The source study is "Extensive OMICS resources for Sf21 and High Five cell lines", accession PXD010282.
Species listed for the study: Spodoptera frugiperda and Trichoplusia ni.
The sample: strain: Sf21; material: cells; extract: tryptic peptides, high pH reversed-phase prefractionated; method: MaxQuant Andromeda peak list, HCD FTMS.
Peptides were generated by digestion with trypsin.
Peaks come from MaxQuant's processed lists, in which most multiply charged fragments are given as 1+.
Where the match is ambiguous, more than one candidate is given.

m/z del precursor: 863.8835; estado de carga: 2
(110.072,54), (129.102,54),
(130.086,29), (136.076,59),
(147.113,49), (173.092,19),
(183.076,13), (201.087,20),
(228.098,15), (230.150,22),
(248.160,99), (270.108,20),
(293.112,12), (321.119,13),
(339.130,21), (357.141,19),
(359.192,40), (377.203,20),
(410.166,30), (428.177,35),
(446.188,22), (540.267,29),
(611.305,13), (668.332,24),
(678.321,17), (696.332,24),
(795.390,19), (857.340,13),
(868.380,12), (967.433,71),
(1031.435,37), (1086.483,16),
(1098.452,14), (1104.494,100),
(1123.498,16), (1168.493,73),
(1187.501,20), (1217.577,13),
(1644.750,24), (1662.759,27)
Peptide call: EASSALHGDTM[Oxidation]AYETK
Est. probability: 99%
Modified residues: oxidation on M11
Formula: C71H111N19O29S
Theoretical neutral mass: 1725.7516 Da
Mass error: +0.5 ppm
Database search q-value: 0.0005
Annotation:
1104.49: y10-CH4SO
248.16: y2
1168.49: y10
967.43: y9-CH4SO
136.08: Imm-Y
129.10: y1-H2O
110.07: Imm-H
147.11: y1
359.19: y3-H2O
1031.44: y9
428.18: b5-H2O
130.09: y1-NH3
540.27: y4
668.33: a7
696.33: b7
230.15: y2-H2O
446.19: b5
377.20: y3
1187.50: b12
270.11: b3-H2O
201.09: b2
357.14: b4-H2O
173.09: a2
795.39: y7-CH4SO
678.32: b7-H2O
1123.50: b12-CH4SO
1098.45: b11-H2O
611.31: y5
1217.58: y11-CH4SO
183.08: b2-H2O
868.38: b9
293.11: YE internal